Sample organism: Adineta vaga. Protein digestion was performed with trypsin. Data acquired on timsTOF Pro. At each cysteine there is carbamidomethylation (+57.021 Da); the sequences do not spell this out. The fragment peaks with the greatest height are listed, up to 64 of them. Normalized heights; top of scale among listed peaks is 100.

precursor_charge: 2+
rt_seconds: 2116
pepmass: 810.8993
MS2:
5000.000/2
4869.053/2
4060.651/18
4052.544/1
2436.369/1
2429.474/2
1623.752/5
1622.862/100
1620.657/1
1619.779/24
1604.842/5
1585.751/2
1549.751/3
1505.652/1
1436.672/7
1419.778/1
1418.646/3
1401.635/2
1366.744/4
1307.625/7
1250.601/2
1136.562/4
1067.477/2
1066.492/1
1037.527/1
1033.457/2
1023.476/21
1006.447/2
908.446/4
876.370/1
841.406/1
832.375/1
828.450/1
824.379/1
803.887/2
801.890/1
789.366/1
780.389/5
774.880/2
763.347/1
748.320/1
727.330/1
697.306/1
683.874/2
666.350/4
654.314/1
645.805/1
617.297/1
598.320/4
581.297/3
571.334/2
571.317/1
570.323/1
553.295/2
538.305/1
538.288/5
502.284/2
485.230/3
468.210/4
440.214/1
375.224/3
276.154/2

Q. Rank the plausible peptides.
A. ALEGNIDQNQYVEK, almost certain, 99%

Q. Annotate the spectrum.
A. y8 (1023.476), y12 (1436.672), y11 (1307.625), y6 (780.389), y4 (538.288), b6 (598.320), y9 (1136.562), y7 (908.446), b5-NH3 (468.210), y5 (666.350), y13 (1549.751), b6-NH3 (581.297), y12-H2O (1418.646), y3 (375.224), y2 (276.154), y8-NH3 (1006.447), y10 (1250.601), y11-NH3^2 (645.805), p-H2O^2 (801.890), b8 (841.406), y11^2 (654.314), y10-NH3^2 (617.297), a6 (570.323), b8-NH3 (824.379)